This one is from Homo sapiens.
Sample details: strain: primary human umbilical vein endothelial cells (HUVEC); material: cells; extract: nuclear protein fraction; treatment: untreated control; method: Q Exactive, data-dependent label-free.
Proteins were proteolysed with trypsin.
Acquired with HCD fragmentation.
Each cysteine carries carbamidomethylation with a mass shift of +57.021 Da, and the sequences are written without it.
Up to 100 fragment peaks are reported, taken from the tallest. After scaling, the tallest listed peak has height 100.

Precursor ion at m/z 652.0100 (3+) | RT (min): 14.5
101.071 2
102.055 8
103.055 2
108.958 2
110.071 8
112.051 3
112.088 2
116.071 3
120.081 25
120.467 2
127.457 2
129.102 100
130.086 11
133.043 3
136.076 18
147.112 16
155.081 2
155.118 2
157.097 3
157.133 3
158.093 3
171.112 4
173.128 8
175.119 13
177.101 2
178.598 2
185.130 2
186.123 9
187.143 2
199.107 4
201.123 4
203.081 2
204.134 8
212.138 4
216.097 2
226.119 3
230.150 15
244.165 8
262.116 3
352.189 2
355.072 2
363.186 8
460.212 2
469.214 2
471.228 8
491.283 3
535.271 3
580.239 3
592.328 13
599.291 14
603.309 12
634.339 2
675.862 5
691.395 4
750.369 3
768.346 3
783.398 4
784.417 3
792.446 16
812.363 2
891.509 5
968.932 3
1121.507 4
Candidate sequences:
#1 TKSTGGAPTFN(+0.98)VTVTKTDK - 0.70
#2 TKSTGGAPTFNVTVTKTDK with an M+1 precursor - 0.30
A deamidated peptide is hard to tell from a heavier isotope of the unmodified one.
Source protein: Profilin-1 (PFN1, P07737)
Taxon: Homo sapiens
Fragment annotation for the first candidate:
| m/z | ion |
|---|---|
| 147.112 | y1 |
| 363.186 | y3 |
| 491.283 | y4 |
| 592.328 | y5 |
| 691.395 | y6 |
| 792.446 | y7 |
| 891.509 | y8 |
| 230.150 | b2 |
| 603.309 | b7 |
| 129.102 | y1-H2O |
| 130.086 | y1-NH3 |
| 212.138 | b2-H2O |
| 783.398 | b9-H2O |
| 216.097 | int TGG |
| 226.119 | int GAP |
| 120.081 | imm(F) |